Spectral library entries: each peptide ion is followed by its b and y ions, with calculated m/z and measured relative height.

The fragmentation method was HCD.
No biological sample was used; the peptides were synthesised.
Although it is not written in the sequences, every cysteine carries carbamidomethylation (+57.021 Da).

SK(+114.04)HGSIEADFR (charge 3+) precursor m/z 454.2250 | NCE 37
-----
175.119:16 [y1]
219.111:2 [y3²⁺]
234.122:1 [b3²⁺]
254.629:2 [y4²⁺]
322.187:100 [y2]
330.177:2 [b2]
419.209:2 [y7²⁺]
437.214:14 [y3]
467.236:4 [b3]
508.251:21 [y4]
516.249:5 [y9²⁺]
524.258:2 [b4]
611.290:4 [b5]
637.294:25 [y5]
724.374:1 [b6]
750.378:3 [y6]
837.410:3 [y7]
894.432:11 [y8]
1031.490:3 [y9]
-----

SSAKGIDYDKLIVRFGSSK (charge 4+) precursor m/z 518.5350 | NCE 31
-----
147.113:36 [y1]
175.071:25 [b2]
234.145:5 [y2]
330.172:4 [b7²⁺]
374.203:5 [b4]
378.198:4 [y4]
378.905:20 [y10³⁺]
390.722:11 [y7²⁺]
417.247:11 [y11³⁺]
431.225:7 [b5]
447.264:42 [y8²⁺]
471.601:100 [y12³⁺]
503.806:87 [y9²⁺]
509.944:13 [y13³⁺]
525.267:7 [y5]
544.309:11 [b6]
547.638:4 [y14³⁺]
566.646:51 [y15³⁺]
567.853:33 [y10²⁺]
584.321:4 [b16³⁺]
589.806:7 [b11²⁺]
609.344:38 [y16³⁺]
613.332:7 [b17³⁺]
625.367:27 [y11²⁺]
633.023:31 [y17³⁺]
642.342:15 [b18³⁺]
646.348:2 [b12²⁺]
659.336:42 [b7]
662.034:15 [y18³⁺]
706.898:11 [y12²⁺]
764.412:18 [y13²⁺]
780.436:9 [y7]
820.954:4 [y14²⁺]
822.399:4 [b8]
849.465:22 [y15²⁺]
893.520:9 [y8]
937.426:11 [b9]
1006.604:5 [y9]
-----

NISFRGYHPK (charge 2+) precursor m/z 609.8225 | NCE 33
-----
147.113:13 [y1]
228.134:6 [b2]
244.166:100 [y2]
381.224:3 [y3]
488.243:14 [b8²⁺]
496.259:3 [y8²⁺]
536.770:3 [b9²⁺]
552.801:2 [y9²⁺]
601.309:26 [y5]
618.336:3 [b5]
838.421:13 [b7]
904.479:2 [y7]
975.480:96 [b8]
991.511:14 [y8]
-----

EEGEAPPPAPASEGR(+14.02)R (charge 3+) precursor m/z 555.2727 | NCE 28
-----
175.119:1 [y1]
259.092:4 [b2]
316.114:1 [b3]
445.157:1 [b4]
477.759:7 [y9²⁺]
526.286:25 [y10²⁺]
574.812:100 [y11²⁺]
610.331:34 [y12²⁺]
674.852:3 [y13²⁺]
703.363:30 [y14²⁺]
786.422:1 [y7]
954.512:2 [y9]
1051.564:1 [y10]
-----

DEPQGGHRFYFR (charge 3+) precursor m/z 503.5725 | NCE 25
-----
245.077:12 [b2]
520.265:12 [y8²⁺]
584.294:9 [y9²⁺]
632.820:100 [y10²⁺]
-----

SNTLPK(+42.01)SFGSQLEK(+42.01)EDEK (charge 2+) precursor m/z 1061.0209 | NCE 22
-----
202.082:1 [b2]
276.155:2 [y2]
303.130:14 [b3]
391.182:3 [y3]
416.214:11 [b4]
520.225:3 [y4]
683.372:3 [b6]
690.330:5 [y5]
770.404:2 [b7]
819.373:5 [y6]
853.418:100 [y14²⁺]
909.960:13 [y15²⁺]
917.473:3 [b8]
932.457:1 [y7]
960.483:6 [y16²⁺]
974.494:1 [b9]
1061.526:79 [b10]
1147.548:2 [y9]
1204.569:10 [y10]
1302.669:2 [b12]
1351.638:7 [y11]
1438.670:8 [y12]
1608.775:1 [y13]
1705.828:29 [y14]
-----

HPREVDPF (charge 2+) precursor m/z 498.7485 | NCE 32
-----
166.086:2 [y1]
235.119:6 [b2]
260.635:4 [b4²⁺]
263.139:81 [y2]
310.169:2 [b5²⁺]
367.683:61 [b6²⁺]
378.166:4 [y3]
416.209:11 [b7²⁺]
430.219:1 [y7²⁺]
520.263:3 [b4]
619.331:8 [b5]
734.358:100 [b6]
762.378:4 [y6]
831.411:2 [b7]
859.431:59 [y7]
-----

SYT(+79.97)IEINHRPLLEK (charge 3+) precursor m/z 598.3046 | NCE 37
-----
147.113:100 [y1]
251.103:44 [b2]
276.155:31 [y2]
389.239:26 [y3]
432.117:25 [b3]
446.772:17 [y7²⁺]
503.793:37 [y8²⁺]
560.335:49 [y9²⁺]
599.376:68 [y5]
624.857:91 [y10²⁺]
681.399:66 [y11²⁺]
755.477:40 [y6]
892.536:59 [y7]
1006.579:64 [y8]
1119.663:56 [y9]
1248.706:33 [y10]
-----

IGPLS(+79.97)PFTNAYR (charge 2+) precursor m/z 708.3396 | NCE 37
-----
171.113:3 [b2]
175.119:24 [y1]
268.166:11 [b3]
338.182:5 [y2]
409.219:7 [y3]
434.719:6 [y7²⁺]
523.262:9 [y4]
624.310:32 [y5]
771.378:23 [y6]
868.431:100 [y7]
1035.430:4 [y8]
-----

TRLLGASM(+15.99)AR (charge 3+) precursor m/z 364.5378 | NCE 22
-----
175.119:11 [y1]
186.124:3 [b3²⁺]
197.099:3 [y3²⁺]
240.615:35 [y4²⁺]
242.666:3 [b4²⁺]
246.156:28 [y2]
258.156:12 [b2]
271.176:5 [b5²⁺]
276.134:12 [y5²⁺]
304.645:4 [y6²⁺]
306.695:6 [b6²⁺]
350.211:2 [b7²⁺]
361.187:2 [y7²⁺]
371.240:54 [b3]
393.191:34 [y3]
480.223:100 [y4]
484.324:33 [b4]
495.779:2 [y9²⁺]
541.346:77 [b5]
551.261:16 [y5]
608.282:47 [y6]
612.383:38 [b6]
699.415:3 [b7]
846.450:1 [b8]
-----

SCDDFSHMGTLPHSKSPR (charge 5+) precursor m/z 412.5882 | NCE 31
-----
136.589:2 [y2²⁺]
175.119:40 [y1]
248.070:22 [b2]
270.152:8 [y7³⁺]
272.172:33 [y2]
287.669:4 [y5²⁺]
356.198:46 [y6²⁺]
359.204:20 [y3]
363.097:3 [b3]
404.725:100 [y7²⁺]
449.903:29 [y12³⁺]
461.267:4 [y8²⁺]
478.124:7 [b4]
478.914:22 [y13³⁺]
487.299:21 [y4]
527.937:3 [y14³⁺]
540.301:33 [y10²⁺]
566.279:12 [y15³⁺]
574.331:93 [y5]
605.822:35 [y11²⁺]
674.351:8 [y12²⁺]
711.390:30 [y6]
808.442:38 [y7]
-----